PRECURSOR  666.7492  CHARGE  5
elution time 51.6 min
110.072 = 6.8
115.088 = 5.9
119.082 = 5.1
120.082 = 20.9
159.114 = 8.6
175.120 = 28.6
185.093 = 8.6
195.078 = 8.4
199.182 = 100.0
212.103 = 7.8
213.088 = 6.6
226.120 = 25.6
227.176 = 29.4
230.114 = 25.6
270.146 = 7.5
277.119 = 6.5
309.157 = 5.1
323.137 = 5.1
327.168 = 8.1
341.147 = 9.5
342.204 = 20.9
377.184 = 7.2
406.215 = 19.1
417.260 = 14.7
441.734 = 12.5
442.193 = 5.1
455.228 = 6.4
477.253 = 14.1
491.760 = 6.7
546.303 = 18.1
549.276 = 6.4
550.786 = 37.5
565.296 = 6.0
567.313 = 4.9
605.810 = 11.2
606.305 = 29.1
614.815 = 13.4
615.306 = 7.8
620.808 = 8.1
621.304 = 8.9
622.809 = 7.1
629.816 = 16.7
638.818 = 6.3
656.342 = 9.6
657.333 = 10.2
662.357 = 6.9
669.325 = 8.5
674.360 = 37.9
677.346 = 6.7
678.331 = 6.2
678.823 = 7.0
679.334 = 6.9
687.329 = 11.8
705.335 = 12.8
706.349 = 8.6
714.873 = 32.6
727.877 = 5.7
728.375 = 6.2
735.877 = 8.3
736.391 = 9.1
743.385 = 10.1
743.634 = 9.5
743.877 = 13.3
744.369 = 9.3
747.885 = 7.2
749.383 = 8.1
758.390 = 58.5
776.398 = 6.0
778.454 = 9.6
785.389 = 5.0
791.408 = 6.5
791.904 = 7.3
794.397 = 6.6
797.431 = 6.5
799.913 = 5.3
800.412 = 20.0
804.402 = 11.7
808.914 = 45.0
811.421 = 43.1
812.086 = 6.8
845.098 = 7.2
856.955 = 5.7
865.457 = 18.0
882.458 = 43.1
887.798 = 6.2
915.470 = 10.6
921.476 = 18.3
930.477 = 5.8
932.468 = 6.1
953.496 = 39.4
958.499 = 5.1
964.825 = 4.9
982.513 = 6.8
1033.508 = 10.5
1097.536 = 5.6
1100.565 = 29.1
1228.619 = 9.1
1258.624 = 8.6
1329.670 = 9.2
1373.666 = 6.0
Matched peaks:
y1 +R: 175.120
y3 +NK: 417.260
y4 +E: 546.303
y5 +Q: 674.360
y6 +H: 811.421
y6 2+: 406.215
y7 +A: 882.458
y7 2+: 441.734
y8 +A: 953.496
y8 2+: 477.253
y9 +F: 1100.565
y9 2+: 550.786
y10 +Q: 1228.619
y10 2+: 614.815
y11 +T: 1329.670
y12 2+ +V: 714.873
y13 2+ +S: 758.390
y14 2+ +T: 808.914
y15 2+ +L: 865.457
y21 3+: 812.086
y22 3+ +V: 845.098
y23 3+ +Q: 887.798
y24 3+ +T: 921.476
b2 +LI: 227.176
b3 +D: 342.204
b5 +PQ: 567.313
b12 2+: 662.357
b14 2+ +FE: 800.412
b15 2+ +L: 856.955
y5-NH3: 657.333
y6-NH3: 794.397
y10-H2O 2+: 605.810
y10-NH3 2+: 606.305
y13-H2O 2+: 749.383
y14-H2O 2+: 799.913
b14-H2O 2+: 791.408
b14-NH3 2+: 791.904
a2: 199.182
DP-CO internal: 185.093
QT-H2O internal: 212.103
DP internal: 213.088
PQ internal: 226.120
QT internal: 230.114
FE internal: 277.119
PQT-H2O internal: 309.157
PQT internal: 327.168
DPQ internal: 341.147
TQF internal: 377.184
DPQT internal: 442.193
PQTQ internal: 455.228
imm(H): 110.072
imm(F): 120.082
Likeliest peptide: LIDPQTQVSRANFELTSVTQFAAHQENKR via the M+1 peak (prob. 0.90)
Modified residues: none
Explained intensity: 72%
Backbone bonds with an ion: 21 of 28
Protein: DCC-interacting protein 13-beta (APPL2, Q8NEU8)
Protein positions: 546-574
Observed mass: 3328.710 Da (M+1 peak)

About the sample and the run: The sample analysed here came from Homo sapiens. Peptides were produced with trypsin as the protease. The method of fragmentation was HCD.